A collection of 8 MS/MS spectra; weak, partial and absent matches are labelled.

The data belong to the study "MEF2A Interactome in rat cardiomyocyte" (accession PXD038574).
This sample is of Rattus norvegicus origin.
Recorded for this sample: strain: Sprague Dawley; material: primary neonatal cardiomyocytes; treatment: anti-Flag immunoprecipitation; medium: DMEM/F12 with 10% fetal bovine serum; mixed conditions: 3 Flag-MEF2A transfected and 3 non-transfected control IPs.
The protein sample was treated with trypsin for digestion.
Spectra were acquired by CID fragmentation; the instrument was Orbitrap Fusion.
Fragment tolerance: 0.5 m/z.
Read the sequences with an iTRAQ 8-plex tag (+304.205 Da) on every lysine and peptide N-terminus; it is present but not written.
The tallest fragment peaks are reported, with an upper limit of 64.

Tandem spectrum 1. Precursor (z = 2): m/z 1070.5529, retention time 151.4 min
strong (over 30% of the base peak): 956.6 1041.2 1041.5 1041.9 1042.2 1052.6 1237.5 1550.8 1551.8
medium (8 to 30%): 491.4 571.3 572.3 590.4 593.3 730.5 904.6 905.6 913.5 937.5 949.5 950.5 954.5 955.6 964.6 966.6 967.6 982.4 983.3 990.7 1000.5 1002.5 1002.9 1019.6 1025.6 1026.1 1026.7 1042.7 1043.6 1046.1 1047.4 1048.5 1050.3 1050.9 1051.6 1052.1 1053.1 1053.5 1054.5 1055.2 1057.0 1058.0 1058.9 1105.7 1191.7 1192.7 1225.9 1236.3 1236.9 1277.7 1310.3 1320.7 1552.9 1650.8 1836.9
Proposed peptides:
1. WVPFDGDDIQLEFVR | more likely than not, 70%
Explained peaks: 491.4 -> b1, 590.4 -> b2, 904.6 -> y7, 949.5 -> b5, 950.5 -> b5 iso1, 1019.6 -> y8, 1191.7 -> y10, 1192.7 -> y10 iso1, 1550.8 -> y13, 1551.8 -> y13 iso1

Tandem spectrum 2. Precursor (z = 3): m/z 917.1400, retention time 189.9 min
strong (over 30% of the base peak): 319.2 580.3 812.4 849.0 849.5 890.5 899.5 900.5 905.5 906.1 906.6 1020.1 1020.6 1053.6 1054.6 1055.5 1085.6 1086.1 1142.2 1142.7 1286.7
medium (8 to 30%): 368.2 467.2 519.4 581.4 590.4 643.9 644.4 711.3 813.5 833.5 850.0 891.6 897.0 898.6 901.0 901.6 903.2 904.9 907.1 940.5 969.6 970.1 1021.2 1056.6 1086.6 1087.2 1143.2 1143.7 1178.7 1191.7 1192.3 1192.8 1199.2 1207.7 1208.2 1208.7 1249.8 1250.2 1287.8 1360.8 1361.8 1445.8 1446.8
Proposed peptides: not identified

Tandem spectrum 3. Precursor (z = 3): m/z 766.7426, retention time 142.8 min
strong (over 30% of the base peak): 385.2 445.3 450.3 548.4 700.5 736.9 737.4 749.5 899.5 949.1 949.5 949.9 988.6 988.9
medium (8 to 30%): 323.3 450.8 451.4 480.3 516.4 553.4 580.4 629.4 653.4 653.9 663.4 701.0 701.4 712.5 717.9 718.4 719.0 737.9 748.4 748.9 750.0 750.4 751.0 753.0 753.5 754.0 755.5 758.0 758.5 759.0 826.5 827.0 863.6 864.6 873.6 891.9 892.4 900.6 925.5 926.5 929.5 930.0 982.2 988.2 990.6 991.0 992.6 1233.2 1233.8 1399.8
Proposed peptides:
1. THNLEPYFESFINNLR | more likely than not, 75%
Explained peaks: 450.3 -> b5++, 516.4 -> y4, 580.4 -> b7++, 629.4 -> y5 or a3, 653.9 -> b8++, 700.5 -> y11++, 718.4 -> b9++, 753.0 -> b10-H2O++, 758.5 -> y6-H2O, 826.5 -> b11-H2O++, 863.6 -> y7, 864.6 -> y7 iso1, 891.9 -> b12++, 899.5 -> b5, 900.6 -> b5 iso1, 949.1 -> b13++, 992.6 -> y8, 1399.8 -> y11

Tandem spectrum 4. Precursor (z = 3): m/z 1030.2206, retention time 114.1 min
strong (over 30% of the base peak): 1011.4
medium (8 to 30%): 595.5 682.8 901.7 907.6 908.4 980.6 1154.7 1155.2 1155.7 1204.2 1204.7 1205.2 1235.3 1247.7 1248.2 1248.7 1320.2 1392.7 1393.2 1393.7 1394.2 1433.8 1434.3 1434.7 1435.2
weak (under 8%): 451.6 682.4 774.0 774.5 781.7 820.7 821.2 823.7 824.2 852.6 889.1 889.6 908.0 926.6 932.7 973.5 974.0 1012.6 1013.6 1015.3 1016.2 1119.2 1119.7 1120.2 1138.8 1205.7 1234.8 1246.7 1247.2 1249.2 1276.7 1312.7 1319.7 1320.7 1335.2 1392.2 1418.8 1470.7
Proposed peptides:
1. YEHDDIVSTVTVLSSGTQAVSGSK | almost certain, 98%
Modified residues: only the fixed ones
Elemental formula: C119[13C]14H218N34[15N]2O47
Error: +6.9 ppm
Protein match: Methylosome protein WDR77 (Wdr77, Q4QR85)
Explained peaks: 451.6 -> y1, 595.5 -> y3, 682.4 -> y4, 781.7 -> y5, 852.6 -> y6, 889.1 -> b13++, 932.7 -> b14++, 980.6 -> y7, 1119.2 -> b18++, 1138.8 -> y9, 1154.7 -> b19++, 1204.2 -> b20++, 1247.7 -> b21++, 1312.7 -> y11, 1319.7 -> b23++

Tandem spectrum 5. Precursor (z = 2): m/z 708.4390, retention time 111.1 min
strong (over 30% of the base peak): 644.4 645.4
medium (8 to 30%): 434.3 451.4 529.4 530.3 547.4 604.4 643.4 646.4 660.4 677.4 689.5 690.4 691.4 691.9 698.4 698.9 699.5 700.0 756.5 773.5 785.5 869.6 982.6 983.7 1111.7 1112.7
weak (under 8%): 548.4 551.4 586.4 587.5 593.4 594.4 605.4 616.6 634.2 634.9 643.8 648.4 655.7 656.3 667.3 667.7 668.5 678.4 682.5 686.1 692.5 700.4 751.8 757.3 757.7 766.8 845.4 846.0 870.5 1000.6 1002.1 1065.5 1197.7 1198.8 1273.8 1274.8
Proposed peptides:
1. ELLIIGGVAAR | highly likely, 90%
Modified residues: only the fixed ones
Elemental formula: C57[13C]7H114N17[15N]O17
Error: -12.7 ppm
Protein match: ATP-dependent RNA helicase DDX1 (Ddx1, Q641Y8)
Explained peaks: 434.3 -> b1, 529.4 -> b2-H2O, 530.3 -> y6, 547.4 -> b2, 643.4 -> y7, 660.4 -> b3, 699.5 -> prec-H2O++, 756.5 -> y8, 757.3 -> y8 iso1, 773.5 -> b4, 869.6 -> y9, 870.5 -> y9 iso1, 982.6 -> y10, 983.7 -> y10 iso1, 1000.6 -> b7

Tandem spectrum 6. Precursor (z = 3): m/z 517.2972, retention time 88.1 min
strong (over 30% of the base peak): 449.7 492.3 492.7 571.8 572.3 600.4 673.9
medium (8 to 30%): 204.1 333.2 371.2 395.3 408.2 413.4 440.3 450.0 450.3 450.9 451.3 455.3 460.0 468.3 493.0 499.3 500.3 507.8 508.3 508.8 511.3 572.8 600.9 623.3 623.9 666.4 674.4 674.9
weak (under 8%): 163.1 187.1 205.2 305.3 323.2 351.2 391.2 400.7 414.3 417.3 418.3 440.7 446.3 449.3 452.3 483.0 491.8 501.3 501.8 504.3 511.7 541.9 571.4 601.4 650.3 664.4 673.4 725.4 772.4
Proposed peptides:
1. YKELGFQG | more likely than not, 75%
Explained peaks: 187.1 -> y2-NH3, 204.1 -> y2, 333.2 -> y3-H2O, 351.2 -> y3, 408.2 -> y4, 440.3 -> a1, 468.3 -> b1, 541.9 -> y7++, 571.8 -> b4++, 600.4 -> b5++, 650.3 -> y6, 673.9 -> b6++

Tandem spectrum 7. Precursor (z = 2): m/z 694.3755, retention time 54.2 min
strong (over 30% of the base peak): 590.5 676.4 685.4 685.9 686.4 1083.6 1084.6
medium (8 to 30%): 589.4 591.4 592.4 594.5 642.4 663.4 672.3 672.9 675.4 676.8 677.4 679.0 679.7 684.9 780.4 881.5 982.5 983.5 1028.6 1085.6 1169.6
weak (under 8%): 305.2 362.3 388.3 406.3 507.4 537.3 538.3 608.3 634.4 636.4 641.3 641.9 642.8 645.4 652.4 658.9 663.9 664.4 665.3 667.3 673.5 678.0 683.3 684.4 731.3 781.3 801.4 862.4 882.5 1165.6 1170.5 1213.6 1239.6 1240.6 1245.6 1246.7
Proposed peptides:
1. TTTGSYIANR | highly likely, 90%
Modified residues: only the fixed ones
Elemental formula: C52[13C]7H98N17[15N]O20
Error: -3.3 ppm
Explained peaks: 362.3 -> y6++, 406.3 -> b1, 507.4 -> b2, 590.5 -> b3-H2O, 591.4 -> b3-H2O iso1, 608.3 -> b3, 636.4 -> y5, 665.3 -> b4, 685.4 -> prec-H2O++, 780.4 -> y7, 781.3 -> y7 iso1, 881.5 -> y8, 882.5 -> y8 iso1, 982.5 -> y9, 983.5 -> y9 iso1, 1028.6 -> b7, 1213.6 -> b9

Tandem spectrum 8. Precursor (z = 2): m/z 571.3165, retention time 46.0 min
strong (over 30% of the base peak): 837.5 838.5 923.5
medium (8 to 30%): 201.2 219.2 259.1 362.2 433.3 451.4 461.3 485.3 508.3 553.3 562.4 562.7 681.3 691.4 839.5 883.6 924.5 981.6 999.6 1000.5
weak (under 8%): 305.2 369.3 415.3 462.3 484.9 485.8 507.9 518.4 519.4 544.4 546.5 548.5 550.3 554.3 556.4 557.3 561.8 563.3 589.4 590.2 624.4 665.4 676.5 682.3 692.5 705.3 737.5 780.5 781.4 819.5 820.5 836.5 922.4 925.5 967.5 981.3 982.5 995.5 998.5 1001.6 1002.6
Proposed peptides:
1. GVGASGSFR | highly likely, 90%
Modified residues: only the fixed ones
Elemental formula: C42[13C]7H80N15[15N]O15
Error: -0.9 ppm
Protein match: Histone H1.0 (H1-0, P43278)
Explained peaks: 305.2 -> y2-NH3, 362.2 -> b1, 433.3 -> a2, 461.3 -> b2, 462.3 -> b2 iso1, 518.4 -> b3, 553.3 -> y5, 562.4 -> prec-H2O++, 589.4 -> b4, 624.4 -> y6, 676.5 -> b5, 681.3 -> y7, 682.3 -> y7 iso1, 780.5 -> y8, 967.5 -> b8